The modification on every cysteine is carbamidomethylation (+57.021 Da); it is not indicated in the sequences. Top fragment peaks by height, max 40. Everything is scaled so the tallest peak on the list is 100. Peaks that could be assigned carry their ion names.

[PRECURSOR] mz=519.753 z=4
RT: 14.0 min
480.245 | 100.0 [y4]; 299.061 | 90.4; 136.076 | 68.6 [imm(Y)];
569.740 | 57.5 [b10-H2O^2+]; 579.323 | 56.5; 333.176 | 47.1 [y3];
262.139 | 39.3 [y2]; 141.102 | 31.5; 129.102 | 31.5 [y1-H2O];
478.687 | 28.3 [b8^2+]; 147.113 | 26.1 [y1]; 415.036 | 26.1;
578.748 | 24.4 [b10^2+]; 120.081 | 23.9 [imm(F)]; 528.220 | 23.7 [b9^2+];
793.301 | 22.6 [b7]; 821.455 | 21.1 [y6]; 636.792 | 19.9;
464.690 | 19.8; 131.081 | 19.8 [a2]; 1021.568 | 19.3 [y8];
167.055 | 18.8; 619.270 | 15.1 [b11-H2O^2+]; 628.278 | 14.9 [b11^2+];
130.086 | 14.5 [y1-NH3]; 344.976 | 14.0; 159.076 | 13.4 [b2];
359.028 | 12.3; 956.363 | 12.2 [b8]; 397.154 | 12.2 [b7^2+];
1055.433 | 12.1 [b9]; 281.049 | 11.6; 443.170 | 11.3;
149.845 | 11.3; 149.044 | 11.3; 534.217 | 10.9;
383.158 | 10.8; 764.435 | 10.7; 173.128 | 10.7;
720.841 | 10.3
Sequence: ASEAHCHYVTVK[GG]VFADK
Reliability: 99%
Mods: a diglycine remnant of ubiquitin on K12 | Elemental formula: C91H138N26O28S | Monoisotopic mass: 2074.9895 Da | Intensity explained: 63% | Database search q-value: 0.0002 | Precursor neutral mass: 2074.983 Da

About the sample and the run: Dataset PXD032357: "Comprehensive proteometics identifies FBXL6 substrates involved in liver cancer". The specimen is from Mus musculus. Sample details: material: liver tissue; health: hepatocellular carcinoma. The digest was prepared with trypsin. How were the spectra acquired? On Orbitrap Fusion, using HCD.